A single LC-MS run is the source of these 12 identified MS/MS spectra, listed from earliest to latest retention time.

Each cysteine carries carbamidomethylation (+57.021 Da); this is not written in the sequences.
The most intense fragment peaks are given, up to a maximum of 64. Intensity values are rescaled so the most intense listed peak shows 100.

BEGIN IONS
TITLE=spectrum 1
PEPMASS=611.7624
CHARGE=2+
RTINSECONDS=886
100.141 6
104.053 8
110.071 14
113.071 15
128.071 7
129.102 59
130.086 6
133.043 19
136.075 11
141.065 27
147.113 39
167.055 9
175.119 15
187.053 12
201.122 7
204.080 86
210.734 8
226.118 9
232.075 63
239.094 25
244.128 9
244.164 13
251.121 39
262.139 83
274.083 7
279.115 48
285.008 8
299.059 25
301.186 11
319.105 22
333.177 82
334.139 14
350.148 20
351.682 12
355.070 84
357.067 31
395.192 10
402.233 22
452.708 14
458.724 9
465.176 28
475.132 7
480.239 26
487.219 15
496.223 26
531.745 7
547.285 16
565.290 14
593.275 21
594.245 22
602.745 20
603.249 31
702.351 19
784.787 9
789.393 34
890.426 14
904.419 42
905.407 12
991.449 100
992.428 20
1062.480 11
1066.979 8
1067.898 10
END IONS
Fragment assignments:
* 147.113 = y1
* 244.164 = y2
* 301.186 = y3
* 402.233 = y4
* 565.290 = y5
* 702.351 = y6
* 351.682 = y6²⁺
* 789.393 = y7
* 395.192 = y7²⁺
* 904.419 = y8
* 452.708 = y8²⁺
* 991.449 = y9
* 496.223 = y9²⁺
* 1062.480 = y10
* 531.745 = y10²⁺
* 232.075 = b2
* 319.105 = b3
* 129.102 = y1-H2O
* 130.086 = y1-NH3
* 547.285 = y5-H2O
* 487.219 = y9-H2O²⁺
* 133.043 = a1
* 204.080 = a2
* 602.745 = precursor-H2O²⁺
* 603.249 = precursor-NH3²⁺
* 110.071 = imm. H
* 136.075 = imm. Y
Call: CASN[+0.9840]SHYTGPK
Match confidence: 99%
Runners-up: none close
Formula: C50H75N15O19S
Theoretical neutral mass: 1221.5084 Da
Precursor error: +1.5 ppm

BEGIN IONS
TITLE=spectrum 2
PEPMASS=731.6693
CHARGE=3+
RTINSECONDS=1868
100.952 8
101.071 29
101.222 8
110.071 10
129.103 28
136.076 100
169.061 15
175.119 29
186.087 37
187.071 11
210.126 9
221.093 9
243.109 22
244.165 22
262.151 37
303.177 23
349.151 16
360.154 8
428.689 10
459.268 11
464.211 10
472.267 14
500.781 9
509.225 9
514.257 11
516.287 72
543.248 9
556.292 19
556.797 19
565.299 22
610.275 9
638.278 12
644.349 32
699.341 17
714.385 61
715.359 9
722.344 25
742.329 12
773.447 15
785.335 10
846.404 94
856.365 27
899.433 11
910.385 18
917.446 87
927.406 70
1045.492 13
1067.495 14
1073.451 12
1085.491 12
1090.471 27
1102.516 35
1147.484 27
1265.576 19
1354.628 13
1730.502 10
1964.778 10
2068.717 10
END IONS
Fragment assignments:
* 175.119 = y1
* 303.177 = y3
* 459.268 = y5
* 516.287 = y6
* 644.349 = y7
* 846.404 = y9
* 917.446 = y10
* 1045.492 = y11
* 1102.516 = y12
* 1265.576 = y13
* 186.087 = b2
* 349.151 = b3
* 785.335 = b7
* 856.365 = b8
* 428.689 = b8²⁺
* 927.406 = b9
* 464.211 = b9²⁺
* 1090.471 = b10
* 1147.484 = b11
* 638.278 = b12²⁺
* 899.433 = y10-H2O
* 514.257 = y11-H2O²⁺
* 1085.491 = y12-NH3
* 543.248 = y12-NH3²⁺
* 169.061 = b2-NH3
* 910.385 = b9-NH3
* 1073.451 = b10-NH3
* 187.071 = internal-AD
* 221.093 = internal-YG
* 243.109 = internal-NQ
* 101.071 = imm. Q
* 110.071 = imm. H
* 136.076 = imm. Y
Call: GQYGHNQAAYGQADSQGGVGAR with an M+1 precursor
Match confidence: 99%
Runners-up: none close
Formula: C90H134N32O33
Theoretical neutral mass: 2190.9791 Da

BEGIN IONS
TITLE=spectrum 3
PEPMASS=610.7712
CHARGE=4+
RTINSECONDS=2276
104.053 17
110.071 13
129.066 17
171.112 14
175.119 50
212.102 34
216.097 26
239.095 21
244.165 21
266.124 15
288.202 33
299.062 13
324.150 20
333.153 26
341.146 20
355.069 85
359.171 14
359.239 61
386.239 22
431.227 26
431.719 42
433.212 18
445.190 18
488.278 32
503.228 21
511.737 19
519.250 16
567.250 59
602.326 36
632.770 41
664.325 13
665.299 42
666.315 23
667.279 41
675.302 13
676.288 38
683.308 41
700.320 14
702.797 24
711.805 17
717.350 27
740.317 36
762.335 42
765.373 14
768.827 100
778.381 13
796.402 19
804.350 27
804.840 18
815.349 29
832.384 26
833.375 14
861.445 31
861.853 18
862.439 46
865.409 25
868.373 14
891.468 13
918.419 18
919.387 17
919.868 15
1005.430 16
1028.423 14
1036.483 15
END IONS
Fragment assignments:
* 175.119 = y1
* 288.202 = y2
* 359.239 = y3
* 488.278 = y4
* 602.326 = y5
* 717.350 = y6
* 832.384 = y7
* 359.171 = b3
* 868.373 = b8
* 1005.430 = b9
* 503.228 = b9²⁺
* 567.250 = b10²⁺
* 632.770 = b11²⁺
* 676.288 = b12²⁺
* 711.805 = b13²⁺
* 740.317 = b14²⁺
* 768.827 = b15²⁺
* 804.350 = b16²⁺
* 861.853 = b17²⁺
* 919.387 = b18²⁺
* 700.320 = y6-NH3
* 815.349 = y7-NH3
* 667.279 = b12-H2O²⁺
* 702.797 = b13-H2O²⁺
* 129.066 = internal-AG
* 216.097 = internal-SAG
* 266.124 = internal-HQ
* 104.053 = imm. M
* 110.071 = imm. H
Call: SDRPEGPEHQMSAGGADDNEALR with an M+1 precursor
Match confidence: 99%
Runners-up: none close
Formula: C96H151N33O40S
Theoretical neutral mass: 2438.0517 Da

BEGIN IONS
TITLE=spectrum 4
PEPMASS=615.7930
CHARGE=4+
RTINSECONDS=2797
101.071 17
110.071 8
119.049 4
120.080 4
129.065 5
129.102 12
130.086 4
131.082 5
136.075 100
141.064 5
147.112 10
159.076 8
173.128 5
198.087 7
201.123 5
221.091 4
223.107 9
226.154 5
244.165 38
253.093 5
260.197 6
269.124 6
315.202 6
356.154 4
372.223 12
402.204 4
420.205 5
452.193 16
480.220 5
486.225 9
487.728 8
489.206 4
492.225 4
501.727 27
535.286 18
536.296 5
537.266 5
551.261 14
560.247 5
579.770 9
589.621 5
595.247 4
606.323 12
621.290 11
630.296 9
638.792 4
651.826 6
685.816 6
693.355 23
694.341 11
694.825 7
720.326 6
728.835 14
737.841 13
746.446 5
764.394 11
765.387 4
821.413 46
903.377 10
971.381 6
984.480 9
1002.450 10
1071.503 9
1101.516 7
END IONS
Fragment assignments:
* 147.112 = y1
* 244.165 = y2
* 315.202 = y3
* 372.223 = y4
* 535.286 = y5
* 606.323 = y6
* 693.355 = y7
* 764.394 = y8
* 821.413 = y9
* 984.480 = y10
* 1071.503 = y11
* 903.377 = b8
* 452.193 = b8²⁺
* 1002.450 = b9
* 501.727 = b9²⁺
* 1101.516 = b10
* 551.261 = b10²⁺
* 579.770 = b11²⁺
* 630.296 = b12²⁺
* 737.841 = b14²⁺
* 492.225 = b14³⁺
* 129.102 = y1-H2O
* 130.086 = y1-NH3
* 226.154 = y2-H2O
* 402.204 = y9-H2O²⁺
* 621.290 = b12-H2O²⁺
* 685.816 = b13-NH3²⁺
* 728.835 = b14-H2O²⁺
* 129.065 = internal-GA
* 131.082 = internal-GT-CO
* 141.064 = internal-GT-H2O
* 159.076 = internal-GT
* 221.091 = internal-YG
* 101.071 = imm. Q
* 136.075 = imm. Y
Call: KRTDGDDDVVGTQSYGASAYGAPK with an M+2 precursor
Match confidence: 99%
Runners-up: none close
Formula: C103H160N30O40
Theoretical neutral mass: 2457.1408 Da

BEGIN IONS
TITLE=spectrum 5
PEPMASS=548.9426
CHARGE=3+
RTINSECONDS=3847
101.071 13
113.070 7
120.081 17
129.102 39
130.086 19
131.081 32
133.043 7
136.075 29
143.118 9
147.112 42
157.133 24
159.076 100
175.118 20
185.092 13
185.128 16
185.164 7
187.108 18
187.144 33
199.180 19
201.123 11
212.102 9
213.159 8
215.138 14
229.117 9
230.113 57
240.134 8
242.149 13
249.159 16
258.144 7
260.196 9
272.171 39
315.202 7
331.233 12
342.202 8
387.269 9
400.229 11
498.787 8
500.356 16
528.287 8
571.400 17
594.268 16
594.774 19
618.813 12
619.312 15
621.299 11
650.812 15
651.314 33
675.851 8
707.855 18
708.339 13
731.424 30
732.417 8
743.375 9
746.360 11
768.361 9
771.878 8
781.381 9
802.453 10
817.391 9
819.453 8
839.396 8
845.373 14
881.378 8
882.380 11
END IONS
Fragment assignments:
* 147.112 = y1
* 260.196 = y2
* 331.233 = y3
* 845.373 = y7
* 594.268 = y10²⁺
* 650.812 = y11²⁺
* 159.076 = b2
* 230.113 = b3
* 129.102 = y1-H2O
* 130.086 = y1-NH3
* 781.381 = y7-CH4SO
* 618.813 = y11-CH4SO²⁺
* 212.102 = b3-H2O
* 131.081 = a2
* 242.149 = internal-GAL
* 342.202 = internal-LLD
* 101.071 = imm. Q
* 594.774 = y10²⁺ isotope
* 619.312 = y11-CH4SO²⁺ isotope
* 651.314 = y11²⁺ isotope
Call: TGALLDVQHDM[+15.9949]DALK with an M+2 precursor
Match confidence: 95%
Runners-up: none close
Formula: C69H115N19O25S
Theoretical neutral mass: 1641.8032 Da

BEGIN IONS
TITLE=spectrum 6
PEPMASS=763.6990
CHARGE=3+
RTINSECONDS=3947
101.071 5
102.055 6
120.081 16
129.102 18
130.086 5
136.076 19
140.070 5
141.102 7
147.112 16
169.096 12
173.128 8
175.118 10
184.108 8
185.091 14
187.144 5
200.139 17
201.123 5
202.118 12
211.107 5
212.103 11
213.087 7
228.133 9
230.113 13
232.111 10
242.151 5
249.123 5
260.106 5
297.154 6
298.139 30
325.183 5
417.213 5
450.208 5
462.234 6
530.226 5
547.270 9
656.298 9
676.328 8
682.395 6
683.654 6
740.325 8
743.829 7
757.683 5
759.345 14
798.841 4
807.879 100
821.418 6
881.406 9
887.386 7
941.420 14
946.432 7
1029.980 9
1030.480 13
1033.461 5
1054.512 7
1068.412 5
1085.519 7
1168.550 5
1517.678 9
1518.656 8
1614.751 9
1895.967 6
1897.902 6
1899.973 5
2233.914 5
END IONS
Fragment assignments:
* 147.112 = y1
* 821.418 = y7
* 1085.519 = y9
* 1517.678 = y13
* 759.345 = y13²⁺
* 1614.751 = y14
* 807.879 = y14²⁺
* 881.406 = y15²⁺
* 1029.980 = y18²⁺
* 230.113 = b2
* 129.102 = y1-H2O
* 130.086 = y1-NH3
* 212.103 = b2-H2O
* 213.087 = b2-NH3
* 656.298 = b6-H2O
* 101.071 = a1
* 202.118 = a2
* 757.683 = precursor-NH3³⁺
* 141.102 = internal-PA-CO
* 169.096 = internal-PA
* 185.091 = internal-PS
* 298.139 = internal-PAE
* 102.055 = imm. E
* 120.081 = imm. F
* 136.076 = imm. Y
* 1030.480 = y18²⁺ isotope
Call: QTPAEFPPYGDTYYGRPSNK with an M+1 precursor
Match confidence: 90%
Runners-up: none close
Formula: C104H146N26O33
Theoretical neutral mass: 2287.0546 Da

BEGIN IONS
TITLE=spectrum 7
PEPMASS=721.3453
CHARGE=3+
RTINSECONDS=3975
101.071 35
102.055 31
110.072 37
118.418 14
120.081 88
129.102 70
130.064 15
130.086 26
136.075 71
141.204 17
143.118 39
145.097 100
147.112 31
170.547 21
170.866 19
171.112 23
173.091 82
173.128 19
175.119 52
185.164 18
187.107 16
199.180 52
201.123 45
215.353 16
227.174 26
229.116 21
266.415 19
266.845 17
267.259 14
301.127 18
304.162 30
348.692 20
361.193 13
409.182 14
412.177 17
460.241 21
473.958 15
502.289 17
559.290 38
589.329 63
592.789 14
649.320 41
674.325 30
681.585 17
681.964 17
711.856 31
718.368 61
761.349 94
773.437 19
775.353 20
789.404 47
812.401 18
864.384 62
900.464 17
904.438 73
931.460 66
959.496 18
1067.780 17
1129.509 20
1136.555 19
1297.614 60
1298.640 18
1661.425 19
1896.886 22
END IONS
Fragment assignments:
* 175.119 = y1
* 304.162 = y2
* 502.289 = y4
* 589.329 = y5
* 718.368 = y6
* 789.404 = y7
* 904.438 = y8
* 1297.614 = y12
* 649.320 = y12²⁺
* 173.091 = b2
* 864.384 = b7
* 1129.509 = b10
* 145.097 = a2
* 101.071 = imm. Q
* 102.055 = imm. E
* 110.072 = imm. H
* 136.075 = imm. Y
Call: TAEYVHYPPAQDAESVVER with an M+1 precursor
Match confidence: 99%
Runners-up: none close
Formula: C95H141N25O33
Theoretical neutral mass: 2160.0124 Da

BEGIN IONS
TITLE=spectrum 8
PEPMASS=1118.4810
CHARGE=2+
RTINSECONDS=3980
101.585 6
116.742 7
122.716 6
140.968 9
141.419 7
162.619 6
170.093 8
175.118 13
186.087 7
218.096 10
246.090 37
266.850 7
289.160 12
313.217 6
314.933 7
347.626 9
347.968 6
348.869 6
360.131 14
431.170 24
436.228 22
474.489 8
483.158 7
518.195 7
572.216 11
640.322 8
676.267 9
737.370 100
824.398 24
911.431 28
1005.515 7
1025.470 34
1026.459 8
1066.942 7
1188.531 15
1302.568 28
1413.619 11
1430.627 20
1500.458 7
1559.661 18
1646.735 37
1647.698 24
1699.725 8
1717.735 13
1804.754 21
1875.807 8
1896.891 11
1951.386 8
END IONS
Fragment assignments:
* 175.118 = y1
* 289.160 = y2
* 436.228 = y3
* 640.322 = y5
* 737.370 = y6
* 824.398 = y7
* 911.431 = y8
* 1025.470 = y9
* 1188.531 = y10
* 1302.568 = y11
* 1430.627 = y12
* 1559.661 = y13
* 1646.735 = y14
* 1717.735 = y15
* 1804.754 = y16
* 1875.807 = y17
* 246.090 = b2
* 360.131 = b3
* 431.170 = b4
* 518.195 = b5
* 676.267 = b7
* 1413.619 = y12-NH3
* 1699.725 = y15-H2O
* 572.216 = b6-NH3
* 218.096 = a2
* 186.087 = internal-NA
Call: NMNASASEQNYNSSPGFFNR with an M+1 precursor
Match confidence: 99%
Runners-up: none close
Formula: C93H135N29O34S
Theoretical neutral mass: 2233.9447 Da

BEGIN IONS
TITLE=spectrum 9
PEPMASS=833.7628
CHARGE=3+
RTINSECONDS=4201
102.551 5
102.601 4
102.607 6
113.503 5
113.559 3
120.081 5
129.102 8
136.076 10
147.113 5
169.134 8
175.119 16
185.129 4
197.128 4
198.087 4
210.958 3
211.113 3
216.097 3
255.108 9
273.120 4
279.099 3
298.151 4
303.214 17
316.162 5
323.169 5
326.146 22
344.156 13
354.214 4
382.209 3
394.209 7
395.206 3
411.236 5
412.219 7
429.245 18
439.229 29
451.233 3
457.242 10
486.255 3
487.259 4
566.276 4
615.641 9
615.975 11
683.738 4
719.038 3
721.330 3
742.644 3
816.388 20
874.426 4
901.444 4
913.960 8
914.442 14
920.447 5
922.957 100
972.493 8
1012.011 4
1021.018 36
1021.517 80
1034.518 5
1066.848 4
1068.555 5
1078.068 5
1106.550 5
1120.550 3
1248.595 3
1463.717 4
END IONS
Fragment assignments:
* 175.119 = y1
* 303.214 = y2
* 920.447 = y8
* 1120.550 = y10
* 1463.717 = y14
* 874.426 = y18²⁺
* 922.957 = y19²⁺
* 972.493 = y20²⁺
* 1021.018 = y21²⁺
* 273.120 = b4
* 344.156 = b5
* 457.242 = b6
* 816.388 = y7-NH3
* 913.960 = y19-H2O²⁺
* 914.442 = y19-NH3²⁺
* 1012.011 = y21-H2O²⁺
* 1068.555 = y22-H2O²⁺
* 255.108 = b4-H2O
* 326.146 = b5-H2O
* 439.229 = b6-H2O
* 316.162 = a5
* 429.245 = a6
* 169.134 = internal-PV-CO
* 185.129 = internal-AL
* 197.128 = internal-PV
* 198.087 = internal-NT-H2O
* 216.097 = internal-NT
* 382.209 = internal-PGGGL
* 1021.517 = y21²⁺ isotope
Call: GGGTALPVPGGGLNTGASISGEQTDKR with an M+2 precursor
Match confidence: 90%
Runners-up: none close
Formula: C103H173N33O39
Theoretical neutral mass: 2496.2568 Da

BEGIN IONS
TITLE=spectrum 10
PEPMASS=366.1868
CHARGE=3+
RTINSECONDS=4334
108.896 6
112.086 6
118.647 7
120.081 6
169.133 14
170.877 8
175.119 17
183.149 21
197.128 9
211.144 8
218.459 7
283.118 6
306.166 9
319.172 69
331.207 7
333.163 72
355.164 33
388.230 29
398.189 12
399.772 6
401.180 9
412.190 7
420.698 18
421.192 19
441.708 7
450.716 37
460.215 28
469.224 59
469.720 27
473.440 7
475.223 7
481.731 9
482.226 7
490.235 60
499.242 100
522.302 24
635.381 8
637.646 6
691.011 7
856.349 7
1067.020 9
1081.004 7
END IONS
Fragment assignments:
* 175.119 = y1
* 331.207 = y3
* 388.230 = y4
* 401.180 = y7²⁺
* 450.716 = y8²⁺
* 499.242 = y9²⁺
* 333.163 = y9³⁺
* 197.128 = b2
* 441.708 = y8-H2O²⁺
* 490.235 = y9-H2O²⁺
* 169.133 = a2
* 112.086 = imm. R-NH3
* 120.081 = imm. F
Call: VPVFLDGGVR and a calcium ion in place of two protons (+37.947 Da), position not fixed by the fragments
Match confidence: 90%
Runners-up: none close

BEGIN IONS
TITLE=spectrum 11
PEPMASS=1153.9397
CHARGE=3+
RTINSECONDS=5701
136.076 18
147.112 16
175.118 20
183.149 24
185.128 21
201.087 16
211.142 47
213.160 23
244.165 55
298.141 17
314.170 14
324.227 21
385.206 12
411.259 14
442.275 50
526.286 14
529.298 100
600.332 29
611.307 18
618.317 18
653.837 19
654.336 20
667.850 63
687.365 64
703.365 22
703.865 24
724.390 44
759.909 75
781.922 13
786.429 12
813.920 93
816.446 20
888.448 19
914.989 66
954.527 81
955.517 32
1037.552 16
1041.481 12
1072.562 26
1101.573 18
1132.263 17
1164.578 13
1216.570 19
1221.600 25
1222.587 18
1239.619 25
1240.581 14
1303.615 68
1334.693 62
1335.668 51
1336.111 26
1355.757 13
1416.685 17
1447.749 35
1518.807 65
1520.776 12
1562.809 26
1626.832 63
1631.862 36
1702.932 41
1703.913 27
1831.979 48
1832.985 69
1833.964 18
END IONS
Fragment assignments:
* 147.112 = y1
* 244.165 = y2
* 529.298 = y5
* 600.332 = y6
* 687.365 = y7
* 786.429 = y8
* 954.527 = y10
* 1216.570 = y12
* 1303.615 = y13
* 1416.685 = y14
* 1626.832 = y16
* 813.920 = y16²⁺
* 213.160 = b2
* 1221.600 = b12
* 611.307 = b12²⁺
* 1334.693 = b13
* 667.850 = b13²⁺
* 724.390 = b14²⁺
* 1518.807 = b15
* 759.909 = b15²⁺
* 816.446 = b16²⁺
* 1702.932 = b17
* 1831.979 = b18
* 385.206 = y8-NH3²⁺
* 1037.552 = y11-CH4SO
* 781.922 = y16-CH4SO²⁺
* 1239.619 = y24-NH3²⁺
* 183.149 = internal-PL-CO
* 185.128 = internal-LA
* 201.087 = internal-AE
* 211.142 = internal-PL
* 298.141 = internal-AEP
* 314.170 = internal-IAE
* 324.227 = internal-PLL
* 411.259 = internal-PLLS
* 526.286 = internal-PLLSD
* 1832.985 = b18 isotope
Call: IVLAASGVDHEELLAIAEPLLSDM[+15.9949]PAVSAPSTPK with an M+2 precursor
Match confidence: 99%
Runners-up: none close
Formula: C153H253N37O51S
Theoretical neutral mass: 3456.8062 Da

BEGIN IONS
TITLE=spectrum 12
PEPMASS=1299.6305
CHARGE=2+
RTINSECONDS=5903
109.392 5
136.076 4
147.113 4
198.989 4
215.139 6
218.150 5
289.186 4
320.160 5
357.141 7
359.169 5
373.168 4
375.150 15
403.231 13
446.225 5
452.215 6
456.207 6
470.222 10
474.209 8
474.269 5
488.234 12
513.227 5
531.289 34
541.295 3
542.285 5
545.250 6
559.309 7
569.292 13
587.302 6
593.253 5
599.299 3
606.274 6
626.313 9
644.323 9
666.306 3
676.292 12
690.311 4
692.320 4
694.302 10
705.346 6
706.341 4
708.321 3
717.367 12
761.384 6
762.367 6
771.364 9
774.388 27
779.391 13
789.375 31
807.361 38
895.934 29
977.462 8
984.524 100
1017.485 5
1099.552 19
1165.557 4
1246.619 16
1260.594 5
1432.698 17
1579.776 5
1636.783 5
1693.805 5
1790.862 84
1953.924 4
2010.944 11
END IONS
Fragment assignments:
* 147.113 = y1
* 218.150 = y2
* 289.186 = y3
* 403.231 = y5
* 474.269 = y6
* 531.289 = y7
* 717.367 = y8
* 774.388 = y9
* 984.524 = y11
* 1099.552 = y12
* 1246.619 = y13
* 1432.698 = y14
* 1579.776 = y15
* 1636.783 = y16
* 1693.805 = y17
* 1790.862 = y18
* 895.934 = y18²⁺
* 1953.924 = y19
* 977.462 = y19²⁺
* 2010.944 = y20
* 215.139 = b2
* 488.234 = b5
* 587.302 = b6
* 644.323 = b7
* 1165.557 = b12
* 470.222 = b5-H2O
* 569.292 = b6-H2O
* 626.313 = b7-H2O
* 789.375 = b8-H2O
* 559.309 = a6
* 320.160 = internal-VGY
* 359.169 = internal-PGGF
* 373.168 = internal-GTDV
* 375.150 = internal-TGTD
* 545.250 = internal-PGGFW
* 692.320 = internal-PGGFWF
* 136.076 = imm. Y
Call: LTGTDVGYPGGFWFDPLGWGAGGAAK with an M+1 precursor
Match confidence: 99%
Runners-up: none close
Formula: C123H169N29O34
Theoretical neutral mass: 2596.2387 Da

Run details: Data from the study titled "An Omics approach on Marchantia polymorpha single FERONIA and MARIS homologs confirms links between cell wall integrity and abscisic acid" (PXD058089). The sample comes from Marchantia polymorpha. Sample details: run type: fraction series; material: thallus with rhizoids; pooled conditions: Tak-1, Tak-2, Mpfer-1, Mpmri-1; extract: strong cation exchange fractionation; fraction: SCX fraction 7. Proteins were digested with trypsin. Instrument: Q Exactive Plus; fragmentation: HCD.